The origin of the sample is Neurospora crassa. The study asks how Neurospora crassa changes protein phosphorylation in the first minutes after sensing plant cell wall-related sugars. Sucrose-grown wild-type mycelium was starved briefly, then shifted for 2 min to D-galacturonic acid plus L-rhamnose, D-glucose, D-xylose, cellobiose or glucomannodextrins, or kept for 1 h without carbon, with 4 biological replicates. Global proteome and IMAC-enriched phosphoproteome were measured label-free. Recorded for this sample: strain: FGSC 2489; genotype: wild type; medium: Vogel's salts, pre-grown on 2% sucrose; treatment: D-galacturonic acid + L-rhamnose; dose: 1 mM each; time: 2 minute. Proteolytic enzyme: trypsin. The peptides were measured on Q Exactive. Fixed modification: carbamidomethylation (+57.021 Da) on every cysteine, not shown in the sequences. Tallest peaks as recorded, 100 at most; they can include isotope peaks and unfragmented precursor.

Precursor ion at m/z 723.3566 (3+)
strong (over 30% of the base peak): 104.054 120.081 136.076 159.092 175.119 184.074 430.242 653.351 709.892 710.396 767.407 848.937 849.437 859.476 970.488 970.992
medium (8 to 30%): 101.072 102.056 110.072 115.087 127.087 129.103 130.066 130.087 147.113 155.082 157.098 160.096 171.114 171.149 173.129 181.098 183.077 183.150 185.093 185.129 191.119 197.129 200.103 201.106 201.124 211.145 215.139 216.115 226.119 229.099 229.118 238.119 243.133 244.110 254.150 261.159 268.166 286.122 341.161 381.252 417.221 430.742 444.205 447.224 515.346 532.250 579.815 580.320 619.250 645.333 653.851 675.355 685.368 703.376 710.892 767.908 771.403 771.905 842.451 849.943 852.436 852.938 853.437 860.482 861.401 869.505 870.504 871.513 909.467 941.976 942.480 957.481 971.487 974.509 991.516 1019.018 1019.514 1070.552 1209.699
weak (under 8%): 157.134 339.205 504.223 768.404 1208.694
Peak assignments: 175.119 y1 +R, 515.346 y4 +ALR, 859.476 y8, 430.242 y8++, 974.509 y9 +D, 579.815 y11++ +AI, 653.351 y12++ +F, 709.892 y13++ +I, 767.407 y14++ +D, 848.937 y15++ +Y, 941.976 y16++ +W, 970.488 y17++ +G, 1019.018 y18++ +P, 229.099 b2 +MP, 286.122 b3 +G, 842.451 y8-NH3, 957.481 y9-NH3, 1070.552 y10-NH3, 127.087 int PG-CO, 155.082 int PG, 157.134 int AI-CO, 185.129 int AI, 201.124 int DI-CO, 216.115 int GW-CO, 229.118 int DI, 244.110 int GW, 261.159 int IF, 341.161 int PGW, 447.224 int DIFA, 504.223 int PGWY, 619.250 int PGWYD, 102.056 imm E, 104.054 imm M, 120.081 imm F, 136.076 imm Y, 159.092 imm W, 160.096 imm W isotope, 430.742 y8++ isotope, 580.320 y11++ isotope, 653.851 y12++ isotope, 710.396 y13++ isotope, 710.892 y13++ 2nd isotope, 767.908 y14++ isotope, 768.404 y14++ 2nd isotope, 849.437 y15++ isotope, 849.943 y15++ 2nd isotope, 860.482 y8 isotope, 942.480 y16++ isotope, 970.992 y17++ isotope, 971.487 y17++ 2nd isotope, 1019.514 y18++ isotope
Assignment: MPGWYDIFAIDGSAEALRR (0.99)
Theoretical neutral mass: 2167.0521 Da
Matched intensity: 66%
Backbone bonds with an ion: 12 of 18
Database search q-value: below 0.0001
Observed mass: 2167.048 Da
Residues the ladder does not order: A9-I10, G12-E15, A16-R18